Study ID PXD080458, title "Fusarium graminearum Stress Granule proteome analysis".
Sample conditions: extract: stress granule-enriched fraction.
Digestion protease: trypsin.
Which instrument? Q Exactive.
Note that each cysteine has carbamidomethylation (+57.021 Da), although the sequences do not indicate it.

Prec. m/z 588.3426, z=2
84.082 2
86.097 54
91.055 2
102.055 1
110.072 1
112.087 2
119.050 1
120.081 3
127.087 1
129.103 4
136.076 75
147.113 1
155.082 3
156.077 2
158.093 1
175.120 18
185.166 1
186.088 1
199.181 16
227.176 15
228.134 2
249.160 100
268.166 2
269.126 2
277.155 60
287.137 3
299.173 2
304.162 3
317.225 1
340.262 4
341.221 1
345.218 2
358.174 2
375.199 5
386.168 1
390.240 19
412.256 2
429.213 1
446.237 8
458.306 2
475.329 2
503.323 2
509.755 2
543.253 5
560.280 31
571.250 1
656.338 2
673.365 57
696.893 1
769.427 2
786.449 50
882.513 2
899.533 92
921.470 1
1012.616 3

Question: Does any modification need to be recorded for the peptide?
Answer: No modifications to list.

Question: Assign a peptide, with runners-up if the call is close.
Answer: YILLLNAAER
Estimated probability: 99%

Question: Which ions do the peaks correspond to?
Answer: L/I immonium at 86.097, E immonium at 102.055, R-NH3 immonium at 112.087, Y immonium at 136.076, y1-NH3+ at 158.093, y1+ at 175.120, internal-NA at 186.088, internal-IL-CO at 199.181, internal-IL at 227.176, internal-LN at 228.134, a2+ at 249.160, b2+ at 277.155, y2-NH3+ at 287.137, internal-LNA at 299.173, y2+ at 304.162, internal-ILL at 340.262, internal-LLN at 341.221, y3-NH3+ at 358.174, y3+ at 375.199, internal-NAAE at 386.168, b3+ at 390.240, internal-LLNA at 412.256, y4-NH3+ at 429.213, y4+ at 446.237, a4+ at 475.329, b4+ at 503.323, y5-NH3+ at 543.253, y5+ at 560.280, y6-NH3+ at 656.338, y6+ at 673.365, y7-NH3+ at 769.427, y7+ at 786.449, y8-NH3+ at 882.513, y8+ at 899.533, y9+ at 1012.616

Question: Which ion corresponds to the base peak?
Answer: The peak at m/z 249.160 is a2+: the first 2 residues (YI), charge 1+, minus CO.

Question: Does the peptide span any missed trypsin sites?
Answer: No.

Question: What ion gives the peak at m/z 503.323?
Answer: m/z 503.323 represents b4+, namely the first 4 residues (YILL), charge 1+.